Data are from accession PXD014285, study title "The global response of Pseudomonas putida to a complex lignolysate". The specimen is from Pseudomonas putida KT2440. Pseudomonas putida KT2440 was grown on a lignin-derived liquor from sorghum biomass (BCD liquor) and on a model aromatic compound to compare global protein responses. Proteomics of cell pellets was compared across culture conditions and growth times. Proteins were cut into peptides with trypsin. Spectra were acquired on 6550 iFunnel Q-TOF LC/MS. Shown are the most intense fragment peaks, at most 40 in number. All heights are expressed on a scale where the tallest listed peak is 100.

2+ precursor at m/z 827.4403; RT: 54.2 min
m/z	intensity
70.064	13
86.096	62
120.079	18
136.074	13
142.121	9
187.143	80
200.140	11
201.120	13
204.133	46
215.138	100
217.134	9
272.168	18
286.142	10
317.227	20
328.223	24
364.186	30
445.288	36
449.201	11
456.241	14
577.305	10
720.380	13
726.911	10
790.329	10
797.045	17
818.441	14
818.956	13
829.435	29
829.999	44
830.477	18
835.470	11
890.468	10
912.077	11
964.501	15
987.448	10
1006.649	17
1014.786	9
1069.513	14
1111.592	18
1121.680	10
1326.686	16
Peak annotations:
215.14	b2
187.14	a2
86.10	L/I immonium
204.13	y2
328.22	b3
120.08	F immonium
1111.59	y9
1326.69	y11
964.50	y8
818.44	precursor-H2O²⁺
136.07	Y immonium
720.38	y12²⁺
835.47	y7
Shortlist:
  TLLSQFEQYVQLGK: 90%
Monoisotopic mass: 1652.8774 Da
Error: -6.8 ppm
Explained intensity: 50%
Bond coverage: 6 of 13
Source protein: Lon protease (lon-II, Q88KI8)
Residues: 129-142
Species: Pseudomonas putida
Neutral mass: 1652.866 Da
Residues the ladder does not order: T1-L2, S4-Q5, Q8-L12, G13-K14